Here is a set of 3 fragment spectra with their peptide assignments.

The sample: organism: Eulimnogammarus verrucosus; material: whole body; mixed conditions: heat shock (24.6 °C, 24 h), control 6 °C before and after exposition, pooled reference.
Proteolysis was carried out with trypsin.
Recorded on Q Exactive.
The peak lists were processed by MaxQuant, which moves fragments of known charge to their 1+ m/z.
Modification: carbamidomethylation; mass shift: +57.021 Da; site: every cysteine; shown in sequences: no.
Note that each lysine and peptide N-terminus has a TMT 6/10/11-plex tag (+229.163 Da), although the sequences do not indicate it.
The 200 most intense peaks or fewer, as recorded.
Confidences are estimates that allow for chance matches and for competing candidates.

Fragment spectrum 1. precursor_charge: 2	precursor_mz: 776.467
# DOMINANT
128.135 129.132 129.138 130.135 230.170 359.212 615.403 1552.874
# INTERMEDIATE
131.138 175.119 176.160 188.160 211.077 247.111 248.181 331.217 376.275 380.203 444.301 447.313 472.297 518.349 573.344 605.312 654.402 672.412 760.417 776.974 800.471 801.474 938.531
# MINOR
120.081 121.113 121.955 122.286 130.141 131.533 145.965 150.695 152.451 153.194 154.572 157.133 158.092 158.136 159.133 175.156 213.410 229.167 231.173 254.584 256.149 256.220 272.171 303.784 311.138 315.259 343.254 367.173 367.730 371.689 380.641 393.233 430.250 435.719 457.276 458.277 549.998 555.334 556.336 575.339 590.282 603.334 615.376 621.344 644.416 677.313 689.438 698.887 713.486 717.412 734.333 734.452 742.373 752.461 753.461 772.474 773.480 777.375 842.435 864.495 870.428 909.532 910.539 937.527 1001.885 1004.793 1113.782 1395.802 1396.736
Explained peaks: 130.135 is reporter; 128.135 is reporter; 129.138 is reporter; 129.132 is reporter; 615.403 is y4; 230.170 is whole tag; 359.212 is b1; 573.344 is b3; 472.297 is b2; 376.275 is y1; 672.412 is b4; 447.313 is y2; 800.471 is b5; 331.217 is a1; 518.349 is y3; 444.301 is a2; 131.138 is reporter; 654.402 is b4-H2O; 130.141 is reporter; 231.173 is whole tag isotope; 752.461 is y5; 937.527 is b6; 772.474 is a5; 909.532 is a6; 555.334 is b3-H2O; 644.416 is a4
Peptide: EITVQHPAAK
Reliability: secure, 99%
Lower-ranked matches: nothing close
Intensity explained: 68%

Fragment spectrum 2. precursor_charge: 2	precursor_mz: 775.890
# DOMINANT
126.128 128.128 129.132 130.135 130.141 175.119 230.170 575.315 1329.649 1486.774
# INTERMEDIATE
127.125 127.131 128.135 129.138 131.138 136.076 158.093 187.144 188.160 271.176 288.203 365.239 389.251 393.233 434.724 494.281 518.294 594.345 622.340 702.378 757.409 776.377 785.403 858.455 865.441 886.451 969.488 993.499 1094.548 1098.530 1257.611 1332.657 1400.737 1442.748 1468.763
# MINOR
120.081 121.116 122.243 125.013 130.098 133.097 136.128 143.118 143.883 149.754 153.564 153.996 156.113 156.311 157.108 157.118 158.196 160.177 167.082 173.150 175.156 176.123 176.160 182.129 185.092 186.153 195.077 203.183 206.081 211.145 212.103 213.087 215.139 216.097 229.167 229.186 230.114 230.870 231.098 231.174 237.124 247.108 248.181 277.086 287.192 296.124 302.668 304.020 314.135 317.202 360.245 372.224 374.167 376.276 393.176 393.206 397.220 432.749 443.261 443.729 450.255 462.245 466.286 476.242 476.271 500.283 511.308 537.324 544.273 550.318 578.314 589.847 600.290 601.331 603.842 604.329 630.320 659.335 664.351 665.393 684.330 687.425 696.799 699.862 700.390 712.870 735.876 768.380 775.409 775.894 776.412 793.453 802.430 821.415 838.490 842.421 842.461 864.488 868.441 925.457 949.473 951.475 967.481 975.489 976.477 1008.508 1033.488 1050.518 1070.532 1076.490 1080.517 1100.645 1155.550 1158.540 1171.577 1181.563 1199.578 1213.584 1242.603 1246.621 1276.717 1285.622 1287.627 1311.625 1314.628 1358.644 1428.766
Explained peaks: 230.170 is whole tag; 126.128 is reporter; 129.132 is reporter; 128.128 is reporter; 175.119 is y1; 130.135 is reporter; 130.141 is reporter; 127.131 is reporter; 131.138 is reporter; 622.340 is b3; 128.135 is reporter; 127.125 is reporter; 129.138 is reporter; 365.239 is a1; 1094.548 is y9-CH4SO; 393.233 is b1; 785.403 is b4; 389.251 is y3; 494.281 is b2; 886.451 is b5; 136.076 is imm. Y; 865.441 is y7-CH4SO; 1098.530 is b7-CH4SO; 757.409 is a4; 594.345 is a3; 158.093 is y1-NH3; 288.203 is y2; 993.499 is y8-CH4SO; 969.488 is b6-CH4SO; 271.176 is y2-NH3; 702.378 is y6-CH4SO; 518.294 is y4; 858.455 is a5; 868.441 is b5-H2O; 601.331 is y5-CH4SO; 372.224 is y3-NH3; 466.286 is a2; 231.174 is whole tag isotope; 768.380 is b4-NH3; 1199.578 is b8-CH4SO; 604.329 is b3-H2O; 500.283 is y4-H2O; 775.894 is precursor^2; 157.108 is y1-H2O; 393.176 is int. TQY; 176.123 is y1 isotope; 476.271 is b2-H2O; 1033.488 is b6; 1358.644 is b9-H2O; 1158.540 is y9
Peptide: YTQYTM(+15.99)ETLR
Reliability: secure, 99%
Lower-ranked matches: nothing close
Intensity explained: 62%

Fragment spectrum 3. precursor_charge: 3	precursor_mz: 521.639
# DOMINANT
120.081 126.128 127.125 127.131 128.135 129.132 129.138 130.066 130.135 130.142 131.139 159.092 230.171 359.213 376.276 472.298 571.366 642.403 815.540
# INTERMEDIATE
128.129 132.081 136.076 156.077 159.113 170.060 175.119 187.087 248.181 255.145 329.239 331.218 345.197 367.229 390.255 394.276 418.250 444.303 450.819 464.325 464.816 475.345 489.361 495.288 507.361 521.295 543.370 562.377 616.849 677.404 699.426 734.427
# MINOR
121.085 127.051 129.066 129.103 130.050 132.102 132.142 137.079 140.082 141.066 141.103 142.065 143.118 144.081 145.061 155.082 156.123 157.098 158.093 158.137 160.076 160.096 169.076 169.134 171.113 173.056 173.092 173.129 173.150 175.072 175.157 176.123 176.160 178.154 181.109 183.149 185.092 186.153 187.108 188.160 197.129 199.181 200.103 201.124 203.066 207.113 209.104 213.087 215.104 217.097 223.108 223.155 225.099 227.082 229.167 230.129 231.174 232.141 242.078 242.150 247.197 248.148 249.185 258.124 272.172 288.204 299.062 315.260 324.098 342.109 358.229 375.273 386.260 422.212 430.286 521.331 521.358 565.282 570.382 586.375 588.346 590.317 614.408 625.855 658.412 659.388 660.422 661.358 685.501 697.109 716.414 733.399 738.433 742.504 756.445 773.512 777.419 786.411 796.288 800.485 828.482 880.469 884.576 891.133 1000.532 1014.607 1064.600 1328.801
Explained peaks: 159.092 is imm. W; 376.276 is y1; 571.366 is b3; 230.171 is whole tag; 472.298 is b2; 642.403 is b4; 130.135 is reporter; 128.135 is reporter; 131.139 is reporter; 129.132 is reporter; 359.213 is b1; 130.142 is reporter; 127.125 is reporter; 127.131 is reporter; 129.138 is reporter; 126.128 is reporter; 562.377 is y3; 128.129 is reporter; 475.345 is y2; 734.427 is y5; 444.303 is a2; 543.370 is a3; 331.218 is a1; 159.113 is int. SV-CO; 677.404 is y4; 160.096 is imm. W isotope; 716.414 is y5-H2O; 230.129 is int. AW-CO; 231.174 is whole tag isotope; 614.408 is a4; 258.124 is int. AW; 659.388 is y4-H2O; 1000.532 is b7; 143.118 is int. VA-CO; 187.108 is int. SV; 828.482 is b5; 800.485 is a5; 173.056 is int. GD; 171.113 is int. VA; 203.066 is int. DS; 145.061 is int. GD-CO; 132.142 is reporter isotope; 175.072 is int. DS-CO
Peptide: ELVAWGDSVK selected as M+1
Reliability: secure, 99%
Lower-ranked matches: nothing close
Intensity explained: 65%